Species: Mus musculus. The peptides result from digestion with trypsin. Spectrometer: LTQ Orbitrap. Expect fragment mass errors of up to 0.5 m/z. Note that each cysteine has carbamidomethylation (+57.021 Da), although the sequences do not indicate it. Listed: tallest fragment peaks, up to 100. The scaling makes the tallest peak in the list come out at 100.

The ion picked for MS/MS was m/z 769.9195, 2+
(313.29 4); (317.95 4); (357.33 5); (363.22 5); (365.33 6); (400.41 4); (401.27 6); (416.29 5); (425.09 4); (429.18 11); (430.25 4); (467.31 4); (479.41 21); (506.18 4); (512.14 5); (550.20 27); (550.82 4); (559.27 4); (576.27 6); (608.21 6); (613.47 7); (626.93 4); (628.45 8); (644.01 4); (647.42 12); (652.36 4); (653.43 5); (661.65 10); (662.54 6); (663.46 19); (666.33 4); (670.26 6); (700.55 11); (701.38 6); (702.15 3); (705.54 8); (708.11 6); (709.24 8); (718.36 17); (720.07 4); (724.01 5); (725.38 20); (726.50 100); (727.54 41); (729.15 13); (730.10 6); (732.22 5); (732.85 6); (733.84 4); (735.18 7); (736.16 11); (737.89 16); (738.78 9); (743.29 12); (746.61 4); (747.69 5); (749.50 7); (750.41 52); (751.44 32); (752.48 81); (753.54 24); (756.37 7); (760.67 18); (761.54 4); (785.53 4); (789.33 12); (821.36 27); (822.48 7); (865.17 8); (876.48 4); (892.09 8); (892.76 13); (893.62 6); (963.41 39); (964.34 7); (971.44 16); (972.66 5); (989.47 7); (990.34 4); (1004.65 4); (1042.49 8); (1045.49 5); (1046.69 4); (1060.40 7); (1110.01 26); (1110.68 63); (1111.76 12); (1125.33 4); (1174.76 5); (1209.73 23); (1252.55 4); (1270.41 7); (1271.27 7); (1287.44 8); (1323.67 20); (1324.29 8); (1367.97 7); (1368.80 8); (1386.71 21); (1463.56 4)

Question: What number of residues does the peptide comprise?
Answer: Residues: 15.

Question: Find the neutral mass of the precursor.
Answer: By the relation M = (m/z − 1.00728) × 2, M is 1537.824 Da.

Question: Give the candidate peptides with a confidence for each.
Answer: {"SQNVM(ox)AAASIANIVK(+6)": 0.99}

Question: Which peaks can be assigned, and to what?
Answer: 365.33 = y3, 401.27 = a4, 429.18 = b4, 430.25 = b4 M+1, 479.41 = y4, 550.20 = y5, 559.27 = b5-NH3, 576.27 = b5, 647.42 = b6, 663.46 = y6, 718.36 = b7, 726.50 = y14++, 750.41 = y7, 751.44 = y7 M+1, 760.67 = p-H2O++, 789.33 = b8, 821.36 = y8, 822.48 = y8 M+1, 876.48 = b9, 892.76 = y9, 893.62 = y9 M+1, 963.41 = y10, 964.34 = y10 M+1, 971.44 = b10-H2O, 989.47 = b10, 990.34 = b10 M+1, 1042.49 = b11-H2O, 1060.40 = b11, 1110.68 = y11, 1111.76 = y11 M+1, 1209.73 = y12, 1323.67 = y13, 1368.80 = b14-H2O, 1386.71 = b14

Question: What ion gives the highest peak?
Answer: That's y14++ at m/z 726.50, in other words the last 14 residues (QNVMAAASIANIVK), charge 2+.

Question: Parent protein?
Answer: T-complex protein 1 subunit alpha (Tcp1, P11983), residues 19 to 33.

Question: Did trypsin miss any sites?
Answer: There are none.